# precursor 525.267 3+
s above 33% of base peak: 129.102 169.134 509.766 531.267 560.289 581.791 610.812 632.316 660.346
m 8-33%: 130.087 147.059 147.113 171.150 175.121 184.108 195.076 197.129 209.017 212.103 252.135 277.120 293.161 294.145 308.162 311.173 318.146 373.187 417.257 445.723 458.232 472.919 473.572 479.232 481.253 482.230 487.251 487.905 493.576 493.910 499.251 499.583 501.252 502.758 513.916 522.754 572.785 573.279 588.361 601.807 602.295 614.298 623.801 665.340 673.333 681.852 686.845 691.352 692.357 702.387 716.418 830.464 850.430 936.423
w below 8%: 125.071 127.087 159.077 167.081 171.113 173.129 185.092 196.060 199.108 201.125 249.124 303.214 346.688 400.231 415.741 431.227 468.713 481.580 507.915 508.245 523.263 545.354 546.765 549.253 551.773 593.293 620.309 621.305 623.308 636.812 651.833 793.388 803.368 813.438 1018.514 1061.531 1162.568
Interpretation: NPVTTGC(cam)NQK(cam)NRK [long shot, 35%]
Interpreted peaks:
  632.316 y_10^2+
  531.267 y_8^2+
  581.791 y_9^2+
  129.102 y_1-H2O
  294.145 b_3-NH3
  623.801 y_10-NH3^2+
  681.852 y_11^2+
  417.257 y_3
  195.076 b_2-NH3
  573.279 y_9-NH3^2+
  522.754 y_8-NH3^2+
  212.103 b_2
  184.108 a_2
  311.173 b_3
  487.251 y_12^3+
  130.087 y_1-NH3
  502.758 y_7^2+
  147.113 y_1
  572.785 y_9-H2O^2+
  293.161 b_3-H2O
  673.333 y_11-NH3^2+
  1061.531 y_8
  303.214 y_2
  623.308 y_10-H2O^2+
  400.231 y_3-NH3
  1162.568 y_9

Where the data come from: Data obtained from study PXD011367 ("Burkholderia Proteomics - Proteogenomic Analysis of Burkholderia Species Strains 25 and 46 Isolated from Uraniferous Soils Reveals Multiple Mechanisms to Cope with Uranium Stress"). Sample species: Burkholderia sp. H5.7(2011). Sample conditions: strain: SRS-46; genome: SAMN08567954; material: cells; treatment: untreated (no uranium); dose: 0 µM uranium; time: 1 day; medium: 4 M medium with 0.04% yeast extract. The digestion used trypsin. MS/MS acquired on Q Exactive.